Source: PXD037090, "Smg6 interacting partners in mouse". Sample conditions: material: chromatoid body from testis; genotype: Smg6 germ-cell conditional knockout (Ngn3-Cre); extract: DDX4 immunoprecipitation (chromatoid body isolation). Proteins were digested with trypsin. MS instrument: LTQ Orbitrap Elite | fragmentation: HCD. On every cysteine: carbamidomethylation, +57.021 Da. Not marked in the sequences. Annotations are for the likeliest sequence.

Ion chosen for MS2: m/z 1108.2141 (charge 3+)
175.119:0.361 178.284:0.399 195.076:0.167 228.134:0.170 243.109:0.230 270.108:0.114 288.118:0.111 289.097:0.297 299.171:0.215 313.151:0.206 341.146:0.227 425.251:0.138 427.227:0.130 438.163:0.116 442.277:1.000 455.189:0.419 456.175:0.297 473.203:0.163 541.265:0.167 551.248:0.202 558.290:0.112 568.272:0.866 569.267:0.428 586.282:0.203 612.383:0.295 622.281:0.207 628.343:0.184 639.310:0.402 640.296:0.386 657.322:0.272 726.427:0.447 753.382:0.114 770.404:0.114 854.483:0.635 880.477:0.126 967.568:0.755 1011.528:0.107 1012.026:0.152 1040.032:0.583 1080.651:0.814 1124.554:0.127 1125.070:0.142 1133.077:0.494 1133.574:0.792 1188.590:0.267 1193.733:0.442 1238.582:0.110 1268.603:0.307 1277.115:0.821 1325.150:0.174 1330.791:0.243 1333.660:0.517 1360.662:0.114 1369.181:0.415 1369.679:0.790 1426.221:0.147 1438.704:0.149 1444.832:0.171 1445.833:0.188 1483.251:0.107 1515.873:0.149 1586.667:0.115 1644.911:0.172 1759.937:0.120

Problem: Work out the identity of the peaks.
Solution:
* 175.119 = y1
* 442.277 = y4
* 612.383 = y6
* 726.427 = y7
* 854.483 = y8
* 967.568 = y9
* 1080.651 = y10
* 1193.733 = y11
* 1330.791 = y12
* 1444.832 = y13
* 1515.873 = y14
* 1644.911 = y15
* 1759.937 = y16
* 880.477 = y16^2
* 1011.528 = y18^2
* 1040.032 = y19^2
* 1133.077 = y20^2
* 1277.115 = y22^2
* 1333.660 = y23^2
* 1369.181 = y24^2
* 288.118 = b3
* 473.203 = b5
* 586.282 = b6
* 657.322 = b7
* 770.404 = b8
* 425.251 = y4-NH3
* 1124.554 = y20-NH3^2
* 1188.590 = y21-NH3^2
* 1268.603 = y22-NH3^2
* 1325.150 = y23-NH3^2
* 1360.662 = y24-NH3^2
* 270.108 = b3-H2O
* 341.146 = b4-H2O
* 455.189 = b5-H2O
* 456.175 = b5-NH3
* 568.272 = b6-H2O
* 639.310 = b7-H2O
* 640.296 = b7-NH3
* 753.382 = b8-NH3
* 558.290 = a6
* 228.134 = int(NL)
* 243.109 = int(QN)
* 289.097 = int(CQ)
* 299.171 = int(ANL)
* 1012.026 = y18^2 iso1
* 1133.574 = y20^2 iso1
* 1369.679 = y24^2 iso1
* 1445.833 = y13 iso1

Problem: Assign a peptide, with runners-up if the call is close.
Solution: ETGANLAICQWGFDDEANHLLLQNGLPAVR, almost certain, 99%